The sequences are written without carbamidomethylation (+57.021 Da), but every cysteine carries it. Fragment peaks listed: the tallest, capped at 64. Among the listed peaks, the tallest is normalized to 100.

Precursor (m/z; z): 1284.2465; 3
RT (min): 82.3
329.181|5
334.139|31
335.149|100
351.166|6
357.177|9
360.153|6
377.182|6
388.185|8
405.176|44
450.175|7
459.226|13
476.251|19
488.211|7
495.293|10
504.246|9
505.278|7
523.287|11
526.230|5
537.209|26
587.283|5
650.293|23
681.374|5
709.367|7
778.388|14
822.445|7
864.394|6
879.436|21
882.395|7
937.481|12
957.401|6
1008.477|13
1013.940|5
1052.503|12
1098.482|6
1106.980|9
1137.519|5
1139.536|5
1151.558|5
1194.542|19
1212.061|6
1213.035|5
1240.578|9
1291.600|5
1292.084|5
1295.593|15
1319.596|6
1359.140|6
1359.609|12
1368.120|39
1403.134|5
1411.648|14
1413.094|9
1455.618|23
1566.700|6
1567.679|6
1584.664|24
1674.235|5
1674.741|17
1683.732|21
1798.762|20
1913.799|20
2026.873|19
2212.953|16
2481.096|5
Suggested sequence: FGEAVTGGYFSPGTGPIWLDDVECTGEETKLSDCR
Conf.: almost certain
Modifications: only the fixed ones
Bond coverage: 25 of 34
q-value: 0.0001
Source protein: SRCR domain-containing protein (DPMN_026702, A0A9D4LTW9)
Taxon: Dreissena polymorpha
Precursor neutral mass: 3849.718 Da
Stretches of unproven order: F1-E3, T6-G8, G13-I17, C34-R35
Peaks accounted for: 335.149 is y2 | 405.176 is b4 | 1368.120 is y24^2 | 334.139 is b3 | 537.209 is y4 | 1584.664 is y13 | 650.293 is y5 | 1455.618 is y12 | 1683.732 is y14 | 879.436 is y7 | 1913.799 is y16 | 1798.762 is y15 | 1194.542 is y10 | 2026.873 is y17 | 476.251 is a5 | 1674.741 is y30^2 M+1 | 2212.953 is y18 | 1295.593 is y11 | 778.388 is y6 | 1411.648 is y25^2 | 1008.477 is y8 | 1359.609 is y24-NH3^2 | 523.287 is int PGTGPI | 504.246 is b5 | 357.177 is int GEAV | 1106.980 is y18^2 | 882.395 is b9 | 450.175 is y3 | 957.401 is y16^2 | 377.182 is a4 | 1319.596 is y23^2 | 1098.482 is b11-H2O | 864.394 is b9-H2O | 1566.700 is y27^2 | 1674.235 is y30^2 | 329.181 is int AVTG | 1403.134 is y25-NH3^2 | 1137.519 is y9 | 587.283 is b6-H2O | 1013.940 is y17^2

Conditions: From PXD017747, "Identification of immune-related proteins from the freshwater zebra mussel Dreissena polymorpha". The sample material stems from Dreissena polymorpha. Proteins were subjected to digestion with trypsin. Note that the instrument was Q Exactive HF.